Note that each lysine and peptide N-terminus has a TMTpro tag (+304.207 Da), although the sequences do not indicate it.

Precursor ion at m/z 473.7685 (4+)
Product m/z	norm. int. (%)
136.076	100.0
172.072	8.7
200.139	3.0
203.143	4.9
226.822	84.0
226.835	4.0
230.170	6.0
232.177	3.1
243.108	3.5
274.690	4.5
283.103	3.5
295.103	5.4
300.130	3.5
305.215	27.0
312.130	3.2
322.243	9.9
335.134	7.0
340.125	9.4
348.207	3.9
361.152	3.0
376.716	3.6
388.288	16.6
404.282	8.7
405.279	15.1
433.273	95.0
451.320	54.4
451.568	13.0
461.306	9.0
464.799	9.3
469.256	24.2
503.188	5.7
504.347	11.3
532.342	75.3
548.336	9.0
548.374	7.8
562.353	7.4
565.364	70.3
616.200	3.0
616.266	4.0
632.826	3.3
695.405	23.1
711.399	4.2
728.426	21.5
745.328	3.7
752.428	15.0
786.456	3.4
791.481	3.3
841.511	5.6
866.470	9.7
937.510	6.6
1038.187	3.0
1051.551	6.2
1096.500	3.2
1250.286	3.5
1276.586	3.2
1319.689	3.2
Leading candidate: QVYGNANLYNK (confident)
Chemical formula: C73[13C]14H136N18[15N]4O24
Intensity explained: 66%
Cleavages seen: 10 of 10
Residues the ladder does not order: none
Peaks accounted for:
451.32 y1
565.36 y2
728.43 y3
841.51 y4
433.27 b1
532.34 b2
695.41 b3
752.43 b4
866.47 b5
937.51 b6
1051.55 b7
548.34 y2-NH3
711.40 y3-NH3
405.28 a1
504.35 a2
172.07 internal GN
243.11 internal GNA
300.13 internal NAN
335.13 internal YGN
136.08 Y immonium
305.22 intact tag

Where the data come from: Digestion enzyme: trypsin. The spectra were recorded on Orbitrap Fusion Lumos.